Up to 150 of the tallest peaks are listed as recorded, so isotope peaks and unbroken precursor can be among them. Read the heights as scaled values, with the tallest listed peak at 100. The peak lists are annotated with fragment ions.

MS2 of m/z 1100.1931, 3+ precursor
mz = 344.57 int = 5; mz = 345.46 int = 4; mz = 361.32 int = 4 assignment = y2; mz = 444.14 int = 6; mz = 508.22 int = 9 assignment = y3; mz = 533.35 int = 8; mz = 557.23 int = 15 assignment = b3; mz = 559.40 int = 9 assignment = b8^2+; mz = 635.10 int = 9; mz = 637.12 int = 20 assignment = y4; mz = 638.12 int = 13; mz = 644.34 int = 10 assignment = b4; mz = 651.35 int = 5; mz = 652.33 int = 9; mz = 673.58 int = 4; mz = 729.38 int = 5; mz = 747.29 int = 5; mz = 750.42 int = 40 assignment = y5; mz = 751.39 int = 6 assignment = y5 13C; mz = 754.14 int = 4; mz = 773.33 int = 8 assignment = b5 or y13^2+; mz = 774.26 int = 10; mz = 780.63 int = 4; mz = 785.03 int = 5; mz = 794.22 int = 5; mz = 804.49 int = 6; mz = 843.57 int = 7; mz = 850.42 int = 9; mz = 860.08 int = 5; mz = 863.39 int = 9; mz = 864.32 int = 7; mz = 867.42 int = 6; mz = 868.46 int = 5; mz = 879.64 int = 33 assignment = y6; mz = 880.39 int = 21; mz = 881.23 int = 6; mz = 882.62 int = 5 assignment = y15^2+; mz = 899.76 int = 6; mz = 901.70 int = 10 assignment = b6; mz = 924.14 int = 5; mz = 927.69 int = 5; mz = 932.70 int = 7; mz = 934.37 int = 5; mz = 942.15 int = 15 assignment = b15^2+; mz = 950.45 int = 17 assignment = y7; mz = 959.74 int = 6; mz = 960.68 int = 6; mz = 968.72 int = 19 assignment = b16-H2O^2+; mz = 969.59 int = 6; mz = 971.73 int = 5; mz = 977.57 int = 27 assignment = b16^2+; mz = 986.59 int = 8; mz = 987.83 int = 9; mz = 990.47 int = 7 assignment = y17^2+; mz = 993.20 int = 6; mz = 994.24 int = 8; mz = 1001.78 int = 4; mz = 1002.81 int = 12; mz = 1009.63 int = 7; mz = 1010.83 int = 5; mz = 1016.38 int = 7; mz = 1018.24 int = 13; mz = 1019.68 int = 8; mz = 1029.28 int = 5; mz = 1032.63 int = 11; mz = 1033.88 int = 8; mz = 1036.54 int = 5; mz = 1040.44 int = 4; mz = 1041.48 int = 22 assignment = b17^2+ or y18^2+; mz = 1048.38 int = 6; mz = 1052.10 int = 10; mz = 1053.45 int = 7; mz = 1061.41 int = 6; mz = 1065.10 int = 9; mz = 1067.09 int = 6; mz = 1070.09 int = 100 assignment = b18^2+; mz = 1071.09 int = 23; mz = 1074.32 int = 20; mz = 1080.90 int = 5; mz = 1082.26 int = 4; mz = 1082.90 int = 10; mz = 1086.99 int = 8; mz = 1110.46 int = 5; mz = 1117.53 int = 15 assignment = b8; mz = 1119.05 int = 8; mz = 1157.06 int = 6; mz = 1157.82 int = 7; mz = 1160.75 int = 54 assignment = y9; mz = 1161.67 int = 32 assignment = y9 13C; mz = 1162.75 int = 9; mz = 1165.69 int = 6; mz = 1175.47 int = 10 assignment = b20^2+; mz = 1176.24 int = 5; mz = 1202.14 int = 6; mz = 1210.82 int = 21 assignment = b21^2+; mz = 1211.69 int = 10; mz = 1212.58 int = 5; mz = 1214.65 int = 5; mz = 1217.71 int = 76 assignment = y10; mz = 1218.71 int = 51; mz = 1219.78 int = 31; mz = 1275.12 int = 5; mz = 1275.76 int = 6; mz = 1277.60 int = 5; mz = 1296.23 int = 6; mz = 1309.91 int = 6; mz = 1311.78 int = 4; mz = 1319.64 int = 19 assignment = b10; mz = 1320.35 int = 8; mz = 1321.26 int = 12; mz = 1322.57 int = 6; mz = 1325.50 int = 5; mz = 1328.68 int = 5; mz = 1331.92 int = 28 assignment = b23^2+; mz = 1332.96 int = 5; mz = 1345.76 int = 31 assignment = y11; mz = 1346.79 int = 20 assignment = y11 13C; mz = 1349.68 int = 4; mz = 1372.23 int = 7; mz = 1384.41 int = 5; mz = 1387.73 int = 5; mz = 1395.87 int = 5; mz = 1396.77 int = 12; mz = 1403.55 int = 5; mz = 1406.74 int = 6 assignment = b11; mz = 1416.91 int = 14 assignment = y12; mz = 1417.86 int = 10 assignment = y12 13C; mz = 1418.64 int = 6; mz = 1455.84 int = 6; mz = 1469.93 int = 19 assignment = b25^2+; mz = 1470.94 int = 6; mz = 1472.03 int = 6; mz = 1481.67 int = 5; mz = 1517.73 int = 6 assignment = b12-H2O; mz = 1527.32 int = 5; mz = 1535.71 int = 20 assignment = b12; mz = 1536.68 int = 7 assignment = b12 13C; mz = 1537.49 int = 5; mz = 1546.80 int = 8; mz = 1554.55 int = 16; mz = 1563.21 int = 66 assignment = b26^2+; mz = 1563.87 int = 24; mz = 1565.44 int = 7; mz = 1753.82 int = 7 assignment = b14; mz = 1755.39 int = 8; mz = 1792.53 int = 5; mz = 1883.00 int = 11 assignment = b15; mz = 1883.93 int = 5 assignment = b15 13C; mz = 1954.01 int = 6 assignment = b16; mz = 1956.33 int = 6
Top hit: [TMT6plex]-DVLSEQDTTTSESMEAQGPLAEIEFWR, near certain
Calculated mass: 3297.5550 Da | Mass error: +0.7 ppm | Matched intensity: 51% | Species: Paratrimastix pyriformis | Order taken from the database: D1-L3, E5-Q6, D7-T8, S13-M14, P19-L20

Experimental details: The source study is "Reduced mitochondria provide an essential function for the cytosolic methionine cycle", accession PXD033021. The specimen is from Paratrimastix pyriformis. Sample details: material: cells; tmt channels: differential centrifugation subcellular fractions (LOPIT). Proteins were proteolysed with trypsin. Instrument: Orbitrap Fusion, CID. The fragment scans are low resolution (about ±0.5 m/z).